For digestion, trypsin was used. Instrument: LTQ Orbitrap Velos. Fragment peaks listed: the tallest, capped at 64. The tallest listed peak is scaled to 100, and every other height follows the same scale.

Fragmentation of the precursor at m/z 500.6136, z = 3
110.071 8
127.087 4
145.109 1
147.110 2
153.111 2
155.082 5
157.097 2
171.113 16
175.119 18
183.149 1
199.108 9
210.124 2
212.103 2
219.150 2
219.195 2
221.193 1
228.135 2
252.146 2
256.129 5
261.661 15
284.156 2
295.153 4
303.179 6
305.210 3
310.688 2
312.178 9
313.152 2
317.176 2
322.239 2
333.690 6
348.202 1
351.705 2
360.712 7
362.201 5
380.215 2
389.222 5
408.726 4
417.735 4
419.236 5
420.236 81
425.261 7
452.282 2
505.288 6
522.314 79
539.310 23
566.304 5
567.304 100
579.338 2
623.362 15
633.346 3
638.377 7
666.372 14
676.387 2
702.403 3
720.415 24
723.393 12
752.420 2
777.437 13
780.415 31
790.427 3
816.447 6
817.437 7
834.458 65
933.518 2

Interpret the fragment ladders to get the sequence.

A neutral mass of 1498.819 Da follows from the precursor at m/z 500.6136 with charge 3+.

The y series goes from the C-terminus, and its starting value is water plus a proton (19.018):
y1 175.119: +156.101 = R
y2 312.178: +137.059 = H
y3 425.261: +113.083 = L/I
y4 522.314: +97.053 = P
y5 623.362: +101.048 = T
y6 720.415: +97.053 = P
y7 777.437: +57.022 = G
y8 834.458: +57.021 = G
y9 933.518: +99.060 = V
Delta (MH+ - last y): 566.31 = a mass that would fit D + F, after taking off the terminal +304.21

Start at 1.007 (a proton) and follow the b series from the N-terminus:
b1 420.236: +419.229 = D with the terminal +304.21
b2 567.304: +147.068 = F
b3 666.372: +99.068 = V
b4 723.393: +57.021 = G
b5 780.415: +57.022 = G

The matched peptide reads [iTRAQ8plex]-DFVGGPTPLHR and has a calculated mass of 1498.820 Da. Telling L from I takes more than these masses.

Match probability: 99%
Peak labels: immonium H = 110.071; internal GP-CO = 127.087; internal GP = 155.082; internal VG = 157.097; internal PT-CO = 171.113; y1 = 175.119; internal PT = 199.108; internal GGP = 212.103; internal GPT = 256.129; y4++ = 261.661; y2-NH3 = 295.153; y5-H2O++ = 303.179; cleaved tag = 305.210; y2 = 312.178; internal GGPT = 313.152; internal PLH = 348.202; y6-H2O++ = 351.705; y6++ = 360.712; y7-H2O++ = 380.215; y7++ = 389.222; y8-H2O++ = 408.726; y8++ = 417.735; b1 = 420.236; y3 = 425.261; y4-NH3 = 505.288; y4 = 522.314; a2 = 539.310; b2 = 567.304; y5 = 623.362; a3 = 638.377; b3 = 666.372; y6-H2O = 702.403; y6 = 720.415; b4 = 723.393; a5 = 752.420; y7 = 777.437; b5 = 780.415; y8-H2O = 816.447; y8-NH3 = 817.437; y8 = 834.458; y9 = 933.518